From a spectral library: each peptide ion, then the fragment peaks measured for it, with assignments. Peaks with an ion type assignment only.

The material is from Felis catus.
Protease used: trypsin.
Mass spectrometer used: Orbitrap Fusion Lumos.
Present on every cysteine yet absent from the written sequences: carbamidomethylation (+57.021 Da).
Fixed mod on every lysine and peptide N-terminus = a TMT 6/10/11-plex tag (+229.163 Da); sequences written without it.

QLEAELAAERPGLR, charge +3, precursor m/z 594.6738
#1 mass=800.433, height=100 (b(5))
#2 mass=712.896, height=46 (y(13)²⁺)
#3 mass=442.276, height=38 (y(4))
#4 mass=852.467, height=36 (y(8)-NH3)
#5 mass=175.118, height=36 (y(1))
#6 mass=671.391, height=35 (b(4))
#7 mass=491.793, height=35 (y(9)²⁺)
#8 mass=230.170, height=33 (whole tag)
#9 mass=600.354, height=32 (b(3))
#10 mass=781.429, height=27 (y(7)-NH3)
#11 mass=804.446, height=24 (b(13)²⁺)
#12 mass=358.228, height=22 (b(1))
#13 mass=588.668, height=21 (p-H2O³⁺)
#14 mass=913.515, height=17 (b(6))
#15 mass=710.393, height=16 (y(6)-NH3)
#16 mass=299.692, height=16 (y(5)²⁺)
#17 mass=471.313, height=14 (b(2))
#18 mass=670.872, height=13 (b(10)²⁺)
#19 mass=591.833, height=12 (y(11)²⁺)
#20 mass=965.551, height=12 (y(9)-NH3)
#21 mass=656.355, height=11 (y(12)²⁺)
#22 mass=747.908, height=11 (b(12)²⁺)
#23 mass=102.055, height=11 (Imm-E)
#24 mass=330.233, height=9 (a(1))
#25 mass=581.352, height=9 (y(5)-NH3)
#26 mass=984.551, height=8 (b(7))
#27 mass=772.441, height=7 (a(5))
#28 mass=598.376, height=7 (y(5))
#29 mass=1184.629, height=7 (b(9))
#30 mass=425.250, height=7 (y(4)-NH3)
#31 mass=201.087, height=6 (int EA)
#32 mass=173.090, height=4 (int EA-CO)
Confidence: 99%

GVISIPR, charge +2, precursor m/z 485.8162
#1 mass=586.376, height=100 (b(4))
#2 mass=230.170, height=65 (whole tag)
#3 mass=255.145, height=50 (y(2)-NH3)
#4 mass=699.460, height=32 (b(5))
#5 mass=175.119, height=32 (y(1))
#6 mass=386.260, height=25 (b(2))
#7 mass=499.344, height=22 (b(3))
#8 mass=272.172, height=22 (y(2))
#9 mass=671.462, height=20 (a(5))
#10 mass=568.365, height=19 (b(4)-H2O)
#11 mass=681.448, height=18 (b(5)-H2O)
#12 mass=476.810, height=14 (p-H2O²⁺)
#13 mass=158.092, height=13 (y(1)-NH3)
#14 mass=471.348, height=10 (a(3))
#15 mass=585.370, height=9 (y(5))
#16 mass=287.191, height=9 (b(1))
#17 mass=472.288, height=8 (y(4))
#18 mass=112.086, height=7 (Imm-R-NH3)
#19 mass=358.265, height=7 (a(2))
#20 mass=684.438, height=6 (y(6))
#21 mass=368.230, height=5 (y(3)-NH3)
Confidence: 99%

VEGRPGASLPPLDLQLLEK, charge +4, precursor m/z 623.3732
#1 mass=759.927, height=100 (b(13)²⁺)
#2 mass=548.819, height=35 (b(9)²⁺)
#3 mass=618.402, height=25 (y(3))
#4 mass=505.319, height=23 (y(2))
#5 mass=376.276, height=20 (y(1))
#6 mass=880.496, height=16 (b(15)²⁺)
#7 mass=816.468, height=14 (b(14)²⁺)
#8 mass=731.485, height=13 (y(4))
#9 mass=702.416, height=9 (b(12)²⁺)
#10 mass=230.170, height=9 (whole tag)
#11 mass=423.224, height=8 (int PPLD)
#12 mass=597.345, height=5 (b(10)²⁺)
#13 mass=458.281, height=5 (b(2))
#14 mass=492.278, height=4 (b(8)²⁺)
#15 mass=242.150, height=4 (int LQ)
#16 mass=101.071, height=3 (Imm-Q)
#17 mass=198.087, height=3 (int GAS-H2O)
#18 mass=201.123, height=3 (int SL)
#19 mass=1068.640, height=3 (a(9))
#20 mass=487.308, height=3 (a(3))
#21 mass=439.253, height=2 (int PLDL)
#22 mass=937.036, height=2 (b(16)²⁺)
#23 mass=183.113, height=2 (int SL-H2O)
#24 mass=859.547, height=2 (y(5))
#25 mass=1096.624, height=2 (b(9))
#26 mass=326.171, height=2 (int PLD)
#27 mass=842.519, height=2 (y(5)-NH3)
#28 mass=645.873, height=2 (b(11)²⁺)
#29 mass=216.099, height=2 (int GAS)
Confidence: 99%